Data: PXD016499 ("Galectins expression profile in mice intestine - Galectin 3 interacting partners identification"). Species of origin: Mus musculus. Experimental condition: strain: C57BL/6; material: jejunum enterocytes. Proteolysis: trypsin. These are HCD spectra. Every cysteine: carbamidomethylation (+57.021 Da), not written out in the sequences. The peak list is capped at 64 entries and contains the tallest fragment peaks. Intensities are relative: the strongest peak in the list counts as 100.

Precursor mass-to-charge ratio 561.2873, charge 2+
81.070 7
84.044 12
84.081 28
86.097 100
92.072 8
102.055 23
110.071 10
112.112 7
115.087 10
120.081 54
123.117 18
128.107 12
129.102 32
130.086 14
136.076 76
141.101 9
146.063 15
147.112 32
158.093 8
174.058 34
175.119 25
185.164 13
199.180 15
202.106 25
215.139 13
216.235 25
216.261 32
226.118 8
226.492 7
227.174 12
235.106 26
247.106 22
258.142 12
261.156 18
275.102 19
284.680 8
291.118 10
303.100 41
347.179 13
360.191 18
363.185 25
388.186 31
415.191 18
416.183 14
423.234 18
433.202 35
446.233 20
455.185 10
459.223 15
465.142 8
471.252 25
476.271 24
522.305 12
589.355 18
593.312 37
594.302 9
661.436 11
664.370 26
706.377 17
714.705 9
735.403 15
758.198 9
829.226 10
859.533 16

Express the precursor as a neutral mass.
Result 1120.560 Da; calc: (m/z − 1.00728) × 2.

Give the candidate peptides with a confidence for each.
[+42.0106]-MEIIFGQNK (99%)

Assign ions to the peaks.
147.112 y1 +K, 261.156 y2 +N, 446.233 y4 +GQ, 593.312 y5 +F, 706.377 y6 +I, 174.058 b1 +[+42.0106]-M, 303.100 b2 +E, 416.183 b3 +I, 129.102 y1-H2O, 130.086 y1-NH3, 146.063 a1, 275.102 a2, 388.186 a3, 84.044 E-H2O immonium, 84.081 K-NH3 immonium, 86.097 L/I immonium, 102.055 E immonium, 120.081 F immonium

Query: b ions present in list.
b1, b2 and b3.